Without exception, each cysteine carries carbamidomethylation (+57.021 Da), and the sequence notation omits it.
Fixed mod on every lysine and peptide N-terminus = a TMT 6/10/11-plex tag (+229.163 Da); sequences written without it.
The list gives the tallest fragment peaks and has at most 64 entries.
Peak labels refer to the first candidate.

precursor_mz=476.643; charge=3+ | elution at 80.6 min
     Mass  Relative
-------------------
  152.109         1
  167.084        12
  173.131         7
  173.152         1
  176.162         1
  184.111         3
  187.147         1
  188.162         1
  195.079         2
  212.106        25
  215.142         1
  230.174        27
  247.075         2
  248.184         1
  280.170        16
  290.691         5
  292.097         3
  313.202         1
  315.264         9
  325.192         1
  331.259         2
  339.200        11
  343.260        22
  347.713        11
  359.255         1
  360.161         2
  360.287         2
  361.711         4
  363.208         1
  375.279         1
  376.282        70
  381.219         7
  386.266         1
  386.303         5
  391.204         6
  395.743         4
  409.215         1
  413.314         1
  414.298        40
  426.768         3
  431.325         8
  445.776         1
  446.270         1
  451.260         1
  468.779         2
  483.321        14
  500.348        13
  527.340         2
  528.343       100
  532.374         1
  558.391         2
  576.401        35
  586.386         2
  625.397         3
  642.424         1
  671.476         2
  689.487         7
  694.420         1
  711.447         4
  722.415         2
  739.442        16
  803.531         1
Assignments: b3 528.34; y1 376.28; b2 414.30; y3 576.40; tag ion 230.17; int(NP) 212.11; b1 343.26; b5 739.44; a3 500.35; a1 315.26; y4 689.49; a2 386.30; a5 711.45; int(NP-CO) 184.11; b4 625.40; b5-NH3 722.42; y3-H2O 558.39; y4-H2O 671.48; y1-NH3 359.26; int(PNL) 325.19; int(LT-CO) 187.15; int(LT) 215.14; y5 803.53
Candidates: {"LANPNLTVK": "99%"}
PTMs: only the fixed ones; Elemental formula: C59[13C]8H116N14[15N]2O17; Backbone bonds with an ion: 7 of 8; From protein: Beta-lactamase domain protein (Dhaf_1187, B8G130)

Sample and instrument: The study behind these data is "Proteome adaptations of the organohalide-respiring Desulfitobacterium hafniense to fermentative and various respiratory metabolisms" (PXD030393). The sample comes from Desulfitobacterium hafniense DCB-2. Conditions of this sample: strain: DCB-2; material: cells; extract: OFF-Gel peptide fraction; fraction: 12. Proteolytic enzyme: trypsin. MS/MS on Orbitrap Fusion Lumos, fragmentation by HCD.